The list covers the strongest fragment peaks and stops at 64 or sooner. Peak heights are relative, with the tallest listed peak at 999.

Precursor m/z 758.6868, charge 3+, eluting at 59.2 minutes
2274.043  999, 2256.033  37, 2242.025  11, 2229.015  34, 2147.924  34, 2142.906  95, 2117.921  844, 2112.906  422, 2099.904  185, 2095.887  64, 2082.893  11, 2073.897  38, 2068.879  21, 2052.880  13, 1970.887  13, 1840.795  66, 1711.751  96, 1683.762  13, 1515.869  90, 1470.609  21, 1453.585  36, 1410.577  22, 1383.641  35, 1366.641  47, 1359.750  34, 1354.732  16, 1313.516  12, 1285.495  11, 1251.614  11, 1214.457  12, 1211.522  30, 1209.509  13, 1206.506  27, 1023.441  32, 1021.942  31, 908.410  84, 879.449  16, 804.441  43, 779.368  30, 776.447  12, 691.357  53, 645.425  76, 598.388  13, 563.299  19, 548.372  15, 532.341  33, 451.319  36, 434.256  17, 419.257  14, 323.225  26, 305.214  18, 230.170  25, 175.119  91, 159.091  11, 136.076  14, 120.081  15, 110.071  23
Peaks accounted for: 175.119 y(1) +R, 779.368 y(6), 908.410 y(7) +E, 1023.441 y(8) +D, 1470.609 y(13), 1711.751 y(16) +AGL, 1840.795 y(17) +E, 434.256 b(1) +[TMTpro]-E, 563.299 b(2) +E, 691.357 b(4) +AG, 804.441 b(5) +L, 1251.614 b(10), 1366.641 b(11) +D, 1683.762 b(14) +ETS, 1970.887 b(16) +WT, 1214.457 y(10)-17, 1285.495 y(11)-17, 1453.585 y(13)-17, 776.447 a(5), 2274.043 precursor, 159.091 imm W, 305.214 cleaved tag
Match: [TMTpro]-EEAGLPAAGEDETSWTER, carrying a sodium ion in place of a proton (+21.982 Da) at an undetermined site
Posterior probability: 90%
Source protein: Chondroitin sulfate proteoglycan 5 (Cspg5, Q9ERQ6) | Residues: 61-78 | Species: Rattus norvegicus

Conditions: The sample is from Rattus norvegicus. Recorded for this sample: material: hippocampus; time: young adult (8 weeks old at start); tmt mix: ethanol gavage and water gavage rats; fraction: 24. Proteolysis was carried out with trypsin. Measured on Q Exactive HF.